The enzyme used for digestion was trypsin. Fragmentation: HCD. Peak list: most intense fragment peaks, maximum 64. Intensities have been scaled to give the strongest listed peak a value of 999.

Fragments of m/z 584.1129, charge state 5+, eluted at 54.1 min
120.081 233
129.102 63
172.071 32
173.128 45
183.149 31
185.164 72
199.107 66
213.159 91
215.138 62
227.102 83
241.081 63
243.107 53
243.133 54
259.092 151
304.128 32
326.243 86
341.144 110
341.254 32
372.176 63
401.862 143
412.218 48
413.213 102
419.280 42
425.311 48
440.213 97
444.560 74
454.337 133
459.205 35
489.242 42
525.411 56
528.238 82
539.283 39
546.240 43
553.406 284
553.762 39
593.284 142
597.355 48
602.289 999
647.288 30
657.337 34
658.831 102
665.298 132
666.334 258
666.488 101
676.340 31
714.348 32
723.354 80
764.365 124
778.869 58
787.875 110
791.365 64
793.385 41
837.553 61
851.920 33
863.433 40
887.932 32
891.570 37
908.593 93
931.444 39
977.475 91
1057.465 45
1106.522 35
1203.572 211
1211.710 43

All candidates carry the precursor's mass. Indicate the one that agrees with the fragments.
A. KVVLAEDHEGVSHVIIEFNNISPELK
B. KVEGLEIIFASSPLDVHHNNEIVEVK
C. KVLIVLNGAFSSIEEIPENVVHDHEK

Option C: KVLIVLNGAFSSIEEIPENVVHDHEK. Matched b and y ions by option: 0 for A, 0 for B and 24 for C.

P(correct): 0.99
Peak labels:
602.289  y(10)^2+
553.406  b(5)
120.081  imm F
1203.572  y(10)
259.092  int EE
401.862  y(10)^3+
593.284  y(10)-H2O^2+
454.337  b(4)
665.298  y(5)
764.365  y(6)
787.875  y(13)^2+
341.144  int PEN
413.213  y(3)
658.831  y(11)^2+
666.488  b(6)
440.213  int PENV
908.593  b(9)
213.159  int VL
977.475  y(8)
326.243  int VLI
227.102  int PE
528.238  y(4)
723.354  y(12)^2+
185.164  int VL-CO
199.107  int PE-CO
372.176  int IEE
129.102  y(1)-H2O
241.081  int EE-H2O
215.138  int IE-CO
837.553  b(8)
778.869  y(13)-H2O^2+
525.411  a(5)
243.133  int IE
243.107  int NGA
425.311  int VLIV
1211.710  b(12)-H2O
489.242  y(8)^2+
419.280  b(8)^2+
863.433  y(7)
931.444  y(16)^2+
553.762  y(9)^2+
539.283  int PENVV
891.570  b(9)-NH3
459.205  int SIEE
1106.522  y(9)
341.254  b(3)
172.071  int NG
714.348  y(12)-H2O^2+
887.932  y(15)^2+
676.340  int PENVVH
647.288  y(5)-H2O